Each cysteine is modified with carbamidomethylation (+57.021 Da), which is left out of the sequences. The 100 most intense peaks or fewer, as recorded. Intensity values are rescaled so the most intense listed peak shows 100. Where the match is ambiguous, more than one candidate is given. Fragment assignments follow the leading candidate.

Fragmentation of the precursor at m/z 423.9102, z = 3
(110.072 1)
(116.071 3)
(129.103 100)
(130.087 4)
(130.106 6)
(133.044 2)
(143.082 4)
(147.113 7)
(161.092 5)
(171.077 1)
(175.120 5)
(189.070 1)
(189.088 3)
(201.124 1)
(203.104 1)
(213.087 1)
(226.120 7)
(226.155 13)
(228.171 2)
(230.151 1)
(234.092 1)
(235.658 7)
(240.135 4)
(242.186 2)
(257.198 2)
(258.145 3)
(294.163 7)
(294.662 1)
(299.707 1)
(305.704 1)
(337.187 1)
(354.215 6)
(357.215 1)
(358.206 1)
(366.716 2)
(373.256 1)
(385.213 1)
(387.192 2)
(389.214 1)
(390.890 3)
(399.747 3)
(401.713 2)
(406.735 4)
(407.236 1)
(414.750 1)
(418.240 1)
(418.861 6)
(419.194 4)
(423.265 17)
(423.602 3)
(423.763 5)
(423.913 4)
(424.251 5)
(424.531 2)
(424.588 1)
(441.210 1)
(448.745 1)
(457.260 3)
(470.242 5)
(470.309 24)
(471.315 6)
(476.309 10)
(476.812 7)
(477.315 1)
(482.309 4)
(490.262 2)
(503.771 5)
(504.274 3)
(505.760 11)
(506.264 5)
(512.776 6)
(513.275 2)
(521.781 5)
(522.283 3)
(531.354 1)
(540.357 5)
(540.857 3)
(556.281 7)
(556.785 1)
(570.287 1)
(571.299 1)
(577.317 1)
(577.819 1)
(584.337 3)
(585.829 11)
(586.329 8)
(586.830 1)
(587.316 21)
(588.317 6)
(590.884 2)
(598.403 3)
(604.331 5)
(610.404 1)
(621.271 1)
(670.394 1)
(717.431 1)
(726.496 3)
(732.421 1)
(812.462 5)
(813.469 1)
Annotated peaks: y1+ (147.11), y3+ (389.21), y4+ (490.26), y5+ (587.32), y5++ (294.16), y6++ (358.21), y7+ (812.46), y7++ (406.74), y8++ (457.26), y9++ (521.78), y10++ (585.83), y10+++ (390.89), b2+ (228.17), b3+ (357.22), y1-H2O+ (129.10), y1-NH3+ (130.09), y2-NH3+ (258.15), y5-NH3+ (570.29), y8-NH3++ (448.75), y9-H2O++ (512.78), y10-NH3++ (577.32), precursor-NH3+++ (418.24), precursor+++ (423.91), int. PTNQ (441.21), y1-H2O+ iso1 (130.11), y5++ iso1 (294.66), y7++ iso1 (407.24), precursor+++ iso1 (424.25), precursor+++ iso2 (424.59), y9-H2O++ iso1 (513.28), y9++ iso1 (522.28), y10-NH3++ iso1 (577.82), y10++ iso1 (586.33), y10++ iso2 (586.83), y5+ iso1 (588.32), y7+ iso1 (813.47)
First choice: VKETPKPTNQK - 99%
Mass error: -0.1 ppm | Matched intensity: 49% | Cleavages seen: 9 of 10 | Order not shown by the fragments: N9-Q10

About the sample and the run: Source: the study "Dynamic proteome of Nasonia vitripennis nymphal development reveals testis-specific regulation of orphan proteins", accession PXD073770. Origin (species): Nasonia vitripennis. The protease used was trypsin. The peptides were measured on Q Exactive HF.